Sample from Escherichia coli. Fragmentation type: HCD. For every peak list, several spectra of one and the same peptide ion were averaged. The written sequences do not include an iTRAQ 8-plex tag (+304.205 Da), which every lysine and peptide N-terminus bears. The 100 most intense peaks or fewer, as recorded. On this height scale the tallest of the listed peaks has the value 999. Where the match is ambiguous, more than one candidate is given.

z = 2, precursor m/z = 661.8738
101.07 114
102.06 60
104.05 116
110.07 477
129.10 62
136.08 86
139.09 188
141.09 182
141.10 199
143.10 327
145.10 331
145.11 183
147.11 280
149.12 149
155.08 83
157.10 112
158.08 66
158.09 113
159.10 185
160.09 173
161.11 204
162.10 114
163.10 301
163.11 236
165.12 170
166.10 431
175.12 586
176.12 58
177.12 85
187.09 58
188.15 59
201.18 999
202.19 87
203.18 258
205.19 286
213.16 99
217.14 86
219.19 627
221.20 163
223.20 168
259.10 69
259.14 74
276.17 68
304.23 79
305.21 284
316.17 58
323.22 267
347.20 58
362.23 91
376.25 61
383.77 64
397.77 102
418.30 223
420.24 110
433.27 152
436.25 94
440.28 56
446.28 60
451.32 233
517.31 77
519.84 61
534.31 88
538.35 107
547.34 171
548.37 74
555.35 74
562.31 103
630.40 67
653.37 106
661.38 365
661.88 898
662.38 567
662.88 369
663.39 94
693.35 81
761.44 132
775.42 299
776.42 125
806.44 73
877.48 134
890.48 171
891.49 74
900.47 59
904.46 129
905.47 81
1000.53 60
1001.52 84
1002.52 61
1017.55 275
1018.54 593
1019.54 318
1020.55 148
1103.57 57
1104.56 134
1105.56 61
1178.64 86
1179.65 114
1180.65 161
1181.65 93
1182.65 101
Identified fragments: 101.07 = immonium Q, 102.06 = immonium E, 104.05 = immonium M, 158.09 = y1-NH3, 175.12 = y1, 259.14 = y2-NH3, 276.17 = y2, 305.21 = tag ion, 347.20 = y3, 433.27 = b1, 446.28 = y4, 517.31 = y5, 562.31 = b2, 630.40 = y6, 653.37 = precursor-NH3++, 661.88 = precursor++, 662.38 = precursor++ M+1, 662.88 = precursor++ M+2, 663.39 = precursor++ M+3, 693.35 = b3, 761.44 = y7, 806.44 = b4, 877.48 = b5, 890.48 = y8, 891.49 = y8 M+1
Top hit: QEMLAVATR
Est. probability: 99%
Other contenders: none in contention
Modified residues: only the fixed ones
Molecular formula: C49[13C]7H99N16[15N]O17S
Intensity explained: 26%
Bonds covered: 8 of 8
From protein: Outer membrane lipoprotein Blc (blc, P0A901)
Residues: 153-161
Taxon: Escherichia coli
Order not fixed by the main ion series: none